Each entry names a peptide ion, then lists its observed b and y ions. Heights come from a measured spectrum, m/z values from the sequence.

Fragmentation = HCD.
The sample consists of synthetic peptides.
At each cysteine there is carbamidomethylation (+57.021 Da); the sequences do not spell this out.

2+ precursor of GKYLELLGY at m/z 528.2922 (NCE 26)
182.081: 51 <y1>
186.124: 8 <b2>
239.103: 100 <y2>
349.187: 4 <b3>
352.187: 19 <y3>
352.703: 2 <b6^2+>
409.245: 2 <b7^2+>
437.755: 1 <b8^2+>
462.271: 24 <b4>
465.271: 8 <y4>
591.314: 16 <b5>
594.313: 13 <y5>
704.398: 34 <b6>
707.397: 1 <y6>
817.482: 72 <b7>
870.461: 2 <y7>
874.503: 34 <b8>

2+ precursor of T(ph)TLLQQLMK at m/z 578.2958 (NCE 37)
147.113: 58 <y1>
278.153: 26 <y2>
391.237: 20 <y3>
519.296: 22 <y4>
647.354: 56 <y5>
760.439: 100 <y6>
873.523: 46 <y7>
974.570: 22 <y8>

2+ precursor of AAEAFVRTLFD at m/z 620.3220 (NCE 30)
134.045: 9 <y1>
143.081: 79 <b2>
272.124: 65 <b3>
281.113: 64 <y2>
326.177: 2 <y5^2+>
343.161: 23 <b4>
373.203: 3 <b7^2+>
394.197: 2 <y3>
423.727: 5 <b8^2+>
449.245: 2 <y7^2+>
490.230: 7 <b5>
589.298: 3 <b6>
651.346: 44 <y5>
745.399: 11 <b7>
750.414: 64 <y6>
846.447: 19 <b8>
897.483: 100 <y7>
959.531: 51 <b9>
968.520: 82 <y8>
1097.563: 34 <y9>
1106.599: 3 <b10>
1168.600: 4 <y10>

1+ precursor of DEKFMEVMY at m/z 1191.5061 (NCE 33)
245.077: 11 <b2>
313.122: 7 <y2>
373.172: 33 <b3>
520.240: 100 <b4>
651.281: 43 <b5>
780.323: 43 <b6>
879.392: 26 <b7>
947.437: 4 <y7>
1010.432: 7 <b8>

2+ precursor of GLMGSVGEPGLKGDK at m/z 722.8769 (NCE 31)
147.113: 6 <y1>
171.113: 15 <b2>
262.140: 1 <y2>
302.153: 6 <b3>
319.161: 15 <y3>
357.711: 1 <y7^2+>
359.175: 8 <b4>
446.207: 7 <b5>
447.256: 14 <y4>
450.743: 2 <y9^2+>
500.277: 6 <y10^2+>
543.793: 5 <y11^2+>
545.275: 2 <b6>
560.340: 3 <y5>
563.800: 1 <b12^2+>
572.304: 18 <y12^2+>
617.362: 4 <y6>
637.824: 41 <y13^2+>
694.366: 3 <y14^2+>
714.414: 100 <y7>
731.339: 4 <b8>
843.457: 9 <y8>
900.479: 84 <y9>
998.498: 3 <b11>
999.547: 29 <y10>
1086.579: 18 <y11>
1126.593: 3 <b12>
1143.600: 43 <y12>
1274.641: 12 <y13>
1298.641: 3 <b14>

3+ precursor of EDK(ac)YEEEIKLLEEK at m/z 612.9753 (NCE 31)
147.113: 15 <y1>
276.155: 23 <y2>
380.234: 6 <y6^2+>
405.198: 7 <y3>
415.182: 8 <b3>
436.776: 9 <y7^2+>
501.298: 3 <y8^2+>
518.282: 14 <y4>
565.819: 29 <y9^2+>
630.340: 53 <y10^2+>
631.366: 29 <y5>
711.872: 100 <y11^2+>
716.864: 5 <b11^2+>
759.461: 21 <y6>
796.924: 19 <y12^2+>
854.438: 7 <y13^2+>
872.545: 8 <y7>
1001.588: 8 <y8>
1130.630: 14 <y9>
1259.673: 6 <y10>

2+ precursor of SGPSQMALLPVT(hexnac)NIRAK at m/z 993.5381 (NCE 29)
242.114: 3 <b3>
457.204: 10 <b5>
588.245: 10 <b6>
659.282: 18 <b7>
772.366: 30 <b8>
885.450: 40 <b9>
1101.626: 100 <y8>
1214.710: 30 <y9>
1327.794: 20 <y10>
1398.832: 21 <y11>
1529.872: 5 <y12>